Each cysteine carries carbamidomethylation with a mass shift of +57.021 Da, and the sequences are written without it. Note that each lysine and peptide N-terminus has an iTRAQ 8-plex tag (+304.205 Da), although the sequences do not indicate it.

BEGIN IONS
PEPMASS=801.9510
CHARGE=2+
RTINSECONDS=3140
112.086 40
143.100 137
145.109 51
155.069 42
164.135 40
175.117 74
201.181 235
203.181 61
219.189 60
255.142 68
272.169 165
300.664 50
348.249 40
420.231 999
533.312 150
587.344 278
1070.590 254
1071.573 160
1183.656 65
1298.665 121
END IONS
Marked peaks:
175.117  y1
272.169  y2
587.344  y5
1183.656  y11
420.231  b1
533.312  b2
255.142  y2-NH3
112.086  immonium R-NH3
Call: DIPGLTDTTIPR
Certainty: strong
Mods: only the fixed ones
Chemical formula: C63[13C]7H119N18[15N]O23
Matched intensity: 60%

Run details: The sample was taken from Drosophila melanogaster. The sample: material: male reproductive system (testis, accessory gland, ejaculatory duct, ejaculatory bulb); extract: TiO2 phosphopeptide enrichment; mixed conditions: Wolbachia wMel-infected and uninfected males, 3 replicates each. enzyme=trypsin. Peptides were fragmented with HCD and the spectra were recorded on Q Exactive HF.